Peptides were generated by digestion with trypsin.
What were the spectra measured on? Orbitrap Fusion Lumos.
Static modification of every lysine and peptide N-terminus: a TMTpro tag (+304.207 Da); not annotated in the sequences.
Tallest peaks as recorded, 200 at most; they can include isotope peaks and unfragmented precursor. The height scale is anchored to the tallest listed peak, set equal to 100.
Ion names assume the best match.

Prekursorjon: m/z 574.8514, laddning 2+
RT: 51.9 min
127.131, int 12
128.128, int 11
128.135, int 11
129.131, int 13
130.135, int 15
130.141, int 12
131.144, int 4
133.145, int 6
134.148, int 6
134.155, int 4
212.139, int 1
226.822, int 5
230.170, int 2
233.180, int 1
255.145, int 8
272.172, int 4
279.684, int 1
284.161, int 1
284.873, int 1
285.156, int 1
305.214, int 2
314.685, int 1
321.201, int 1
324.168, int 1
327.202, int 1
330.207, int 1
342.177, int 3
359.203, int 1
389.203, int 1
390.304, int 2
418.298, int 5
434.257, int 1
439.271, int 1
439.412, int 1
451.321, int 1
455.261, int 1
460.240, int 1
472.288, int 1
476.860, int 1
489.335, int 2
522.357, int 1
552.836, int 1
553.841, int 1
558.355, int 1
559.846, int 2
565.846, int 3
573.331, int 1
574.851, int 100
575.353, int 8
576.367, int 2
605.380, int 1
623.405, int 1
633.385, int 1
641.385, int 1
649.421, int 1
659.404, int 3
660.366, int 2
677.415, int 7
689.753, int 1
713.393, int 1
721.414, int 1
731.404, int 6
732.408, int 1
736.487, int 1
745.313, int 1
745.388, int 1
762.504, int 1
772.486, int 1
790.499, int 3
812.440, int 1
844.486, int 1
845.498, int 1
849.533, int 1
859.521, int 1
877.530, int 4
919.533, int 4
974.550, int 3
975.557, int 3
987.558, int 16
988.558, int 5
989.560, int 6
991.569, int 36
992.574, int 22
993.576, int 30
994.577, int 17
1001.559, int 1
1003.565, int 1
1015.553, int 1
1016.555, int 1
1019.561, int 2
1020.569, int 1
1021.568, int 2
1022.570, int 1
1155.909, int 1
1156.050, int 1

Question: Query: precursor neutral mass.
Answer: Mass (neutral) 1147.688 Da, computed as (m/z − 1.00728) × 2.

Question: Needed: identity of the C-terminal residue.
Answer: R = arginine.

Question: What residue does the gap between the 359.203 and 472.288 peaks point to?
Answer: The gap equals 113.085 and corresponds to leucine or isoleucine (L/I), which has a residue mass of 113.084.

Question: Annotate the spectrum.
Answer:
mz,ion
272.172,y2 +PR
359.203,y3 +S
472.288,y4 +L
660.366,y6 +ST
731.404,y7 +A
418.298,b1 +I
489.335,b2 +A
677.415,b4 +ST
790.499,b5 +L
877.530,b6 +S
255.145,y2-NH3
342.177,y3-NH3
455.261,y4-NH3
713.393,y7-H2O
558.355,b3-H2O
659.404,b4-H2O
772.486,b5-H2O
859.521,b6-H2O
390.304,a1
649.421,a4
762.504,a5
849.533,a6
565.846,precursor-H2O^2
574.851,precursor^2
389.203,internal STLS
305.214,cleaved tag
127.131,reporter ion
128.128,reporter ion
128.135,reporter ion
129.131,reporter ion
130.135,reporter ion
130.141,reporter ion
131.144,reporter ion
133.145,reporter ion
134.148,reporter ion
134.155,reporter ion
575.353,precursor^2+i
732.408,y7+i

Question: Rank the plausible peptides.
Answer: IASTLSPR (confidence 0.99)

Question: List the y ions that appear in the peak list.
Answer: y2, y3, y4, y6 and y7.

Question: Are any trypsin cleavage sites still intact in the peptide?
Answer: Zero missed sites.

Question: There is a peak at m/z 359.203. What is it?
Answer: The peak at m/z 359.203 comes from y3, that is, the last 3 residues (SPR), charge 1+.